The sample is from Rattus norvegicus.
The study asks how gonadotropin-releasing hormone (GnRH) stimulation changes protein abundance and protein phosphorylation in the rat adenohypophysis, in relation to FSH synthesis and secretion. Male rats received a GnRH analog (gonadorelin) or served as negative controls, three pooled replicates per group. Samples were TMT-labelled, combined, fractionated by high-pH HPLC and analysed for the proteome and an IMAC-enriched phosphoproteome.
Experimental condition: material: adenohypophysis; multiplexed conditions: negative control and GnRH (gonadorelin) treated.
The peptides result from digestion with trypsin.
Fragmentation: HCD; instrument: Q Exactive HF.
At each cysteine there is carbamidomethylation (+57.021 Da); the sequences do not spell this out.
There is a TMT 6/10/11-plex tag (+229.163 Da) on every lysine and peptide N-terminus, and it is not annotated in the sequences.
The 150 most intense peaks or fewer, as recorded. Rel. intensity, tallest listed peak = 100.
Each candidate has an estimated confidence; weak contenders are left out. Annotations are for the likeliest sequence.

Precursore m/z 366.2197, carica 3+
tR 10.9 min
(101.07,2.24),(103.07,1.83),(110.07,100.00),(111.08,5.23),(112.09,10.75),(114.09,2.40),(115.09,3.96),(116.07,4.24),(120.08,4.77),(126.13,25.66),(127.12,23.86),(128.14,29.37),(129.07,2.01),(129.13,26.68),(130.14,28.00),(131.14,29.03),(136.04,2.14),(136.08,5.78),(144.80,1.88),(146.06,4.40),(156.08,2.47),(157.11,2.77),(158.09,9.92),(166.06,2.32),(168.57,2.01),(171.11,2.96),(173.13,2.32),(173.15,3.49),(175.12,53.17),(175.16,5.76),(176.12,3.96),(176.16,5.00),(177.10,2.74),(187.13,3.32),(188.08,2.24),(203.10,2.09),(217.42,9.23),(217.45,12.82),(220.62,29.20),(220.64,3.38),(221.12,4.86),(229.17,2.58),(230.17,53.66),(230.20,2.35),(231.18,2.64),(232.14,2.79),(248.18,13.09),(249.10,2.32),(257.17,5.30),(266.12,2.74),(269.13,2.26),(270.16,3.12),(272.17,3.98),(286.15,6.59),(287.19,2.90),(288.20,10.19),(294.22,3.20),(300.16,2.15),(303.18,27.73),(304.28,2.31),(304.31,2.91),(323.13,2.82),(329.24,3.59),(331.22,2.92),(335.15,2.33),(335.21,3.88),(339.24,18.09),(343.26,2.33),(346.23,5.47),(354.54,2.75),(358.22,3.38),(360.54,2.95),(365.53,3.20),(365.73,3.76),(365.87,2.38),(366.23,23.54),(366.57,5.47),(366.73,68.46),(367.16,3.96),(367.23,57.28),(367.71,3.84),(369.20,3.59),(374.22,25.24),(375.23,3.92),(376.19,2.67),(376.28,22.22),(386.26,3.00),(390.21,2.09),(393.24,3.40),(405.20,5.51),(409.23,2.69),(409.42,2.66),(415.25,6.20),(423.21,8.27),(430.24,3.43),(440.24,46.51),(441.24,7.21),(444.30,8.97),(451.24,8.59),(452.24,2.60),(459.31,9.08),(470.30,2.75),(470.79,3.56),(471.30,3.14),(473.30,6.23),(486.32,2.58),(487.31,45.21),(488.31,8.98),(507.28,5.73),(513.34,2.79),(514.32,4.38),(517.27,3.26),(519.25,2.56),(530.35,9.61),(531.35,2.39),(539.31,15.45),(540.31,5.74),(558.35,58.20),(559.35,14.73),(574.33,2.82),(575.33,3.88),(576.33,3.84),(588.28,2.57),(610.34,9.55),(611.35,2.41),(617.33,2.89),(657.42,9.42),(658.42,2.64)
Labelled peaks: 101.07: imm Q; 110.07: imm H; 111.08: imm H 13C; 112.09: imm R-NH3; 126.13: reporter; 127.12: reporter; 128.14: reporter; 129.13: reporter; 130.14: reporter; 131.14: reporter; 157.11: y1-H2O; 158.09: y1-NH3; 171.11: int. AV; 175.12: y1; 176.12: y1 13C; 220.62: y3(2+); 221.12: y3(2+) 13C; 230.17: cleaved tag; 231.18: cleaved tag 13C; 266.12: int. HQ; 270.16: y4(2+); 286.15: y2-NH3; 287.19: b1; 303.18: y2; 346.23: a2; 360.54: prec-NH3(3+); 374.22: b2; 375.23: b2 13C; 423.21: y3-NH3; 440.24: y3; 441.24: y3 13C; 459.31: a3; 487.31: b3; 488.31: b3 13C; 530.35: a4; 531.35: a4 13C; 539.31: y4; 540.31: y4 13C; 558.35: b4; 559.35: b4 13C; 610.34: y5; 611.35: y5 13C
Suggested sequence: GSLAVHQR
Est. probability: 99%
Modified residues: only the fixed ones | Calculated monoisotopic mass: 1095.6352 Da | Explained intensity: 60% | Backbone bonds with an ion: 7 of 7 | Measured neutral mass: 1095.637 Da | Stretches of unproven order: none